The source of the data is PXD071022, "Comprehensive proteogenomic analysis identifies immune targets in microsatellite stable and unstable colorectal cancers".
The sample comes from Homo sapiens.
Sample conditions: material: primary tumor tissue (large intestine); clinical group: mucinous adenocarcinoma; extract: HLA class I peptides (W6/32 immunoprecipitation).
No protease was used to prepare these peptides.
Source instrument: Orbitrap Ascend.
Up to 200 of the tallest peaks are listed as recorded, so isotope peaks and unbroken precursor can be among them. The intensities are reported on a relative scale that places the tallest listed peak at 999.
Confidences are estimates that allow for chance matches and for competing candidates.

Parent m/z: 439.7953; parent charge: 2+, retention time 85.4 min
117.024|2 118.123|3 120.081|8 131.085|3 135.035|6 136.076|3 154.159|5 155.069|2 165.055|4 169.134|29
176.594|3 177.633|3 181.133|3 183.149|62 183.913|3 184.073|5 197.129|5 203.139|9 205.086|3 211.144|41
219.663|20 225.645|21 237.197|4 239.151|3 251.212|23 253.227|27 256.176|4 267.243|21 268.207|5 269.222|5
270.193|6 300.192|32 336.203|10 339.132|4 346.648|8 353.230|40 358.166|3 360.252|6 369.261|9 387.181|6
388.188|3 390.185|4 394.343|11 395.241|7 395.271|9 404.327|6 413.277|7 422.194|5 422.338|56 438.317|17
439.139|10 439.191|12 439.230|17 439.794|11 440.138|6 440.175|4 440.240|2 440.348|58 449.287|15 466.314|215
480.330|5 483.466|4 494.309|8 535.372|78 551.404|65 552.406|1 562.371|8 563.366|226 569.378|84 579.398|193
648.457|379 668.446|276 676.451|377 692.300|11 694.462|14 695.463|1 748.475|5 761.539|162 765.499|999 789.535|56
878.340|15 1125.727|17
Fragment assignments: 203.139 y2 +LA, 300.192 y3 +P, 413.277 y4 +L, 569.378 y5 +R, 668.446 y6 +V, 211.144 b2 +PL, 466.314 b4 +VR, 579.398 b5 +L, 676.451 b6 +P, 789.535 b7 +L, 395.271 b7++, 449.287 b4-NH3, 562.371 b5-NH3, 183.149 a2, 438.317 a4, 551.404 a5, 648.457 a6, 761.539 a7, 439.794 p++, 369.261 int LVR, 480.330 int RLPL, 552.406 a5 isotope
Likeliest peptide: PLVRLPLA (prob. 0.95)
Monoisotopic mass: 877.5749 Da | Bond coverage: 6 of 7 | Protein: Metastasis-associated protein MTA2 (MTA2, O94776) | Taxon: Homo sapiens | Order not shown by the fragments: P1-L2